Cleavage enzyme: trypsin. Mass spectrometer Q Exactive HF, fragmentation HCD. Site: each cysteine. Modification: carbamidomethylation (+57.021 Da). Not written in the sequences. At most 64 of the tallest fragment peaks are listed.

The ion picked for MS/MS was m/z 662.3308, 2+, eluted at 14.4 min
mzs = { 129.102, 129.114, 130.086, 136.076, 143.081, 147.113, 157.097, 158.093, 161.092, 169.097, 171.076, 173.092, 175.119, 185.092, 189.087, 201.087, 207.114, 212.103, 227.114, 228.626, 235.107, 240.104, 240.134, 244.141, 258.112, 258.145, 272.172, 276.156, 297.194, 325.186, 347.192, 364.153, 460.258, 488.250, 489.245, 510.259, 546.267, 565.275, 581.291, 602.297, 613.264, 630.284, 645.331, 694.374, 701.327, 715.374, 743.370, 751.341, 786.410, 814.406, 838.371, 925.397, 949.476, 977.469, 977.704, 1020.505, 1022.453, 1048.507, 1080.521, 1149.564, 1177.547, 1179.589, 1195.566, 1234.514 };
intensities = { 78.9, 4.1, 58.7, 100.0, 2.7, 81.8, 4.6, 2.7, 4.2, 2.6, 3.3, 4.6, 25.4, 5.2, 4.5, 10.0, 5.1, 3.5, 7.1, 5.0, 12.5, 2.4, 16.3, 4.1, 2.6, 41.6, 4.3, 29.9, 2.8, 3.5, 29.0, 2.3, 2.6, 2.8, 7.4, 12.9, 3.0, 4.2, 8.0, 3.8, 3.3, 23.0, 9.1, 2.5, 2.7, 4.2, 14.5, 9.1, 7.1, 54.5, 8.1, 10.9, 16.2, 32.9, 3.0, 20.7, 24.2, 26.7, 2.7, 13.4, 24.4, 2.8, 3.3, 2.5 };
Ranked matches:
1. SREQEIAYAEK 99%
Formula: C56H90N16O21; Intensity explained: 78%; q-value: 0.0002; Measured neutral mass: 1322.647 Da; Stretches of unproven order: S1-R2, E3-E5
Assigned peaks:
129.102: y1-H2O
129.114: Imm-R
130.086: y1-NH3
136.076: Imm-Y
147.113: y1
173.092: internal AE-CO
201.087: internal AE
207.114: internal AY-CO
227.114: b2-NH3
235.107: internal AY
244.141: b2
258.145: y2-H2O
276.156: y2
347.192: y3
364.153: internal YAE
510.259: y4
581.291: y5
613.264: b5-NH3
630.284: b5
694.374: y6
715.374: a6
743.370: b6
786.410: a7
814.406: b7
949.476: a8
977.469: b8
1020.505: a9
1048.507: b9
1080.521: y9
1177.547: b10